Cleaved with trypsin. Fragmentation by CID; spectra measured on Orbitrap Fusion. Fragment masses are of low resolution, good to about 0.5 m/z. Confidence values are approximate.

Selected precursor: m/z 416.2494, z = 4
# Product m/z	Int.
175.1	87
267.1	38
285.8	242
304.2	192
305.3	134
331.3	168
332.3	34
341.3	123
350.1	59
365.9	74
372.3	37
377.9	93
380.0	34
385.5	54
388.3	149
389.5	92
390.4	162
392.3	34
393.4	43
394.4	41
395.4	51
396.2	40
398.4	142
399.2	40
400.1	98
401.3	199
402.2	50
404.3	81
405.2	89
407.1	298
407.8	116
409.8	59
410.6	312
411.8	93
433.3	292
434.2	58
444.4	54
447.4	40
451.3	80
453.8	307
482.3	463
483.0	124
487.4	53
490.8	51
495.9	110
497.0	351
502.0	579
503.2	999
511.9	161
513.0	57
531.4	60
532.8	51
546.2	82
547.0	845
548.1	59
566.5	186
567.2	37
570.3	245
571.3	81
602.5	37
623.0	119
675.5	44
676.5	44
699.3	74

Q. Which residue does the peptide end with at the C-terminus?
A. Arginine (R).

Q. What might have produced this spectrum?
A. [TMTpro]-IIK[TMTpro]EHEER
How sure: almost certain

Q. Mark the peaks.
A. 175.1 -> y1+, 285.8 -> y4++, 304.2 -> y2+, 390.4 -> a1+, 433.3 -> y3+, 434.2 -> y3+ 13C, 453.8 -> b6+++, 482.3 -> b3++, 497.0 -> b7+++, 503.2 -> a2+, 531.4 -> b2+, 547.0 -> b4++, 566.5 -> y6++, 570.3 -> y4+, 571.3 -> y4+ 13C, 623.0 -> y7++, 699.3 -> y5+

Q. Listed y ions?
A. y1, y2, y3, y4, y5, y6 and y7.